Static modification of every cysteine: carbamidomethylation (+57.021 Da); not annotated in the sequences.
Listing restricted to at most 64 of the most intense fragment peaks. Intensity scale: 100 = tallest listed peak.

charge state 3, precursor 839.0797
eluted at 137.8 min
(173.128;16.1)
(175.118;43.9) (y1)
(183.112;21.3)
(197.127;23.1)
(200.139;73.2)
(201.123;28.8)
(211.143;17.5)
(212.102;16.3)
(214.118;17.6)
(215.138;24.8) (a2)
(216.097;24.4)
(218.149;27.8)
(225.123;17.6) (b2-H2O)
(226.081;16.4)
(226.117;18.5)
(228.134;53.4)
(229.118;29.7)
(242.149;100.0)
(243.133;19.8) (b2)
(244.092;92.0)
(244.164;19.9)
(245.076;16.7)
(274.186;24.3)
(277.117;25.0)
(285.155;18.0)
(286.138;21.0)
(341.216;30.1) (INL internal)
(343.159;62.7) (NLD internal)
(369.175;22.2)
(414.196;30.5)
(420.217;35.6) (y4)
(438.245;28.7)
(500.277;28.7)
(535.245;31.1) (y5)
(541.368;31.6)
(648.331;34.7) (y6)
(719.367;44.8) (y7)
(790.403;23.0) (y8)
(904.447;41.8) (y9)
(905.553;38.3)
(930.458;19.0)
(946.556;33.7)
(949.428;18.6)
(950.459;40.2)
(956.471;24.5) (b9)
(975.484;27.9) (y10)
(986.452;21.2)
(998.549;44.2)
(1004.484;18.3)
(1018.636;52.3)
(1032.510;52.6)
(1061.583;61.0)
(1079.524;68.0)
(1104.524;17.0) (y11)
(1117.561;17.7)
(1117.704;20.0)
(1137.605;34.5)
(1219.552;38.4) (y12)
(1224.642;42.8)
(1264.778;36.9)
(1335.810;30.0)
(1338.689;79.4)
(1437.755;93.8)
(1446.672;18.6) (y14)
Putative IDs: {"LEDQASALQINLDEANAALDSASR": "very strong, 99%"}
Mods: none; Backbone bonds with an ion: 13 of 23; From protein: Thyroid hormone receptor interactor 11 (TRIP11, A0A671X5V3); Position in protein: 1700-1723; Protein's organism: Sparus aurata; Neutral mass: 2514.217 Da; Residues whose order the peaks leave open: L1-E2, D3-Q9, N11-L12, S21-S23

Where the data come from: Organism(s): Sparus aurata. Sample details: material: skin mucus; treatment: hypoxia. Cleavage enzyme: trypsin. MS/MS acquired on Q Exactive.